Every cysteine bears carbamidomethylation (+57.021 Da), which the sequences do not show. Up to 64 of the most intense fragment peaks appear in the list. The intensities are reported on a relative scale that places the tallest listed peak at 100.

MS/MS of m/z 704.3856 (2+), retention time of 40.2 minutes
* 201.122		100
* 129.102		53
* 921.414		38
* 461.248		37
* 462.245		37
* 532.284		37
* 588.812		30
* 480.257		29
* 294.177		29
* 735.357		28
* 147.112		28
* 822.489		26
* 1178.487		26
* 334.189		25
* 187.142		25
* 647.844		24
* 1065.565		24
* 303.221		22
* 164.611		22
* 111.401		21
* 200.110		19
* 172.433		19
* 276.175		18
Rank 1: ITQNETIKWFK (prob. 0.99)
PTMs: none
Error: +0.6 ppm
Cleavages seen: 6 of 10
Organism: Aspergillus brasiliensis
Order not shown by the fragments: T2-Q3, N4-E5, T6-K8
Annotated peaks: 129.102 (y1-H2O), 462.245 (y3-H2O), 588.812 (y9-NH3^2+), 480.257 (y3), 294.177 (y2), 147.112 (y1), 822.489 (y6), 187.142 (a2), 647.844 (y10^2+), 1065.565 (y8)

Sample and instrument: Origin (species): Aspergillus brasiliensis CBS 101740. Sample conditions: strain: CBS 101740; material: conidia; treatment: pulsed light; dose: 1.24 J/cm2. For digestion, trypsin was used. The peptides were measured on Q Exactive HF.